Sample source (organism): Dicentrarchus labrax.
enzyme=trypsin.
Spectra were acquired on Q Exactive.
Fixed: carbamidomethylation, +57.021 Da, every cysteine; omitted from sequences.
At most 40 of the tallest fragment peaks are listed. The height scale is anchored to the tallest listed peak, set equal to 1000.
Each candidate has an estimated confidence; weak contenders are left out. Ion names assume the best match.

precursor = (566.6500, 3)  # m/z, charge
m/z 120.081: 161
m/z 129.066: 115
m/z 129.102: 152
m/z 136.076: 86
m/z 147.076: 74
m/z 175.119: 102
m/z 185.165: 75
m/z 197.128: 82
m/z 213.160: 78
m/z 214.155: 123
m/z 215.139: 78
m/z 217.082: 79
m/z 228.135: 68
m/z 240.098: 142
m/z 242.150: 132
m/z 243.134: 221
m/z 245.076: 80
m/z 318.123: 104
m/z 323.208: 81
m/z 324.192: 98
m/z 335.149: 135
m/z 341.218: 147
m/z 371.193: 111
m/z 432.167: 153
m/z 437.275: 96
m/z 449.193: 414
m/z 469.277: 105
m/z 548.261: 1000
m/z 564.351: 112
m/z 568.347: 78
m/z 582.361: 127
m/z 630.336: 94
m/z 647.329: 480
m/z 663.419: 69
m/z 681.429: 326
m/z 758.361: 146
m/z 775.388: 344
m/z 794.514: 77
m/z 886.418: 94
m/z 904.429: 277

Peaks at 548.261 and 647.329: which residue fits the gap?
The gap comes to 99.068. The residue that fits is valine (V), residue mass 99.068.

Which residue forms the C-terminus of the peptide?
R, arginine.

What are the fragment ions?
int(AG) (129.066), y1 (175.119), int(IV-CO) (185.165), int(IV) (213.160), a2 (214.155), int(LE-CO) (215.139), int(QV) (228.135), b2 (242.150), int(LE) (243.134), y2-NH3 (318.123), b3-H2O (323.208), b3-NH3 (324.192), y2 (335.149), b3 (341.218), int(LEQ) (371.193), y3-NH3 (432.167), b4-NH3 (437.275), y3 (449.193), y4 (548.261), b6-H2O (564.351), b6 (582.361), y5 (647.329), b7-H2O (663.419), b7 (681.429), y6-NH3 (758.361), y6 (775.388), b8 (794.514), y7-H2O (886.418), y7 (904.429)

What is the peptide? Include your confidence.
QIVLAGVLEQVVNCR
Posterior probability: 0.99

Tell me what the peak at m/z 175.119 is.
Ion: y1. m/z: 175.119. Corresponds to the last residue (R), charge 1+.

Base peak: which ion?
It is y4 at m/z 548.261: the last 4 residues (VNCR), charge 1+.

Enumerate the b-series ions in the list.
b2, b3, b6, b7 and b8.